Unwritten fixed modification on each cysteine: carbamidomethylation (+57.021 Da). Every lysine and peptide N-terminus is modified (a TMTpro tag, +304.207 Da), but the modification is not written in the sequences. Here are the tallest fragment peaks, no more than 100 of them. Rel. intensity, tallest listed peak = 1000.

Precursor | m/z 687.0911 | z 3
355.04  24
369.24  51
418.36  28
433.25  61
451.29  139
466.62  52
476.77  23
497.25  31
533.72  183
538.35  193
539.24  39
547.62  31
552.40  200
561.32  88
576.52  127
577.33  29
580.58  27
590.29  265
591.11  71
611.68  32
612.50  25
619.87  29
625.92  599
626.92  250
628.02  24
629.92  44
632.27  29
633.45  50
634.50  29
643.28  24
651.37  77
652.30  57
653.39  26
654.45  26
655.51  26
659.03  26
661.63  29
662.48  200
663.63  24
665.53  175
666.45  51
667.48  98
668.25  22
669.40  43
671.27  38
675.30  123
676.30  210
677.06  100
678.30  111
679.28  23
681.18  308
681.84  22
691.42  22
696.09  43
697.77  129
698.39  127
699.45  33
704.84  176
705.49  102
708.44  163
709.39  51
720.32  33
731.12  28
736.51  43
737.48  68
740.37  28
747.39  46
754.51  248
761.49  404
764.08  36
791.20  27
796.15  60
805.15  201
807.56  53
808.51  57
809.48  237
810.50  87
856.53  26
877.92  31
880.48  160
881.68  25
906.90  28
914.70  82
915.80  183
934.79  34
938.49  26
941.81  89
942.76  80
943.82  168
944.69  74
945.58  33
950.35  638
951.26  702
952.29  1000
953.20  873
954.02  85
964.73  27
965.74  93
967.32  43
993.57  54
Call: KQSNLATGLSK, probability 99%
PTMs: only the fixed ones
Elemental formula: C72[13C]21H162N18[15N]6O26
Calculated monoisotopic mass: 2058.2619 Da
Error: -5.0 ppm
Intensity explained: 32%
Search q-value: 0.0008
Protein's organism: Homo sapiens
Neutral mass: 2058.251 Da
Residues whose order the peaks leave open: Q2-N4
Assignments: 451.29 [y1], 533.72 [b4²⁺], 538.35 [y2], 539.24 [y2 13C], 590.29 [b5²⁺], 625.92 [b6²⁺], 633.45 [y3-H2O], 651.37 [y3], 667.48 [b7-H2O²⁺], 676.30 [b7²⁺], 681.18 [p-H2O³⁺], 704.84 [b8²⁺], 708.44 [y4], 709.39 [y4 13C], 737.48 [b1], 761.49 [b9²⁺], 805.15 [b10²⁺], 809.48 [y5], 810.50 [y5 13C], 880.48 [y6], 993.57 [y7]

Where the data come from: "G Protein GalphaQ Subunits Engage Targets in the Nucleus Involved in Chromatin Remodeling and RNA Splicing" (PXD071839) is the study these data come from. Organism(s): Homo sapiens. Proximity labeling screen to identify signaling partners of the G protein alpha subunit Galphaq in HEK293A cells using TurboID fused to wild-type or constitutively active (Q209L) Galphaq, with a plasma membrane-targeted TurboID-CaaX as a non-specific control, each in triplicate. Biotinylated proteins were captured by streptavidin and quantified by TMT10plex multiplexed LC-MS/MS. Recorded for this sample: strain: HEK293A; material: cells; extract: streptavidin pulldown of biotinylated proteins; multiplexed conditions: Galphaq(Q209L)-TurboID, Galphaq(wild type)-TurboID, TurboID-CaaX control. Protein cleavage by trypsin. Instrument and fragmentation method: Orbitrap Fusion, CID. Fragment m/z values are accurate only to about 0.5.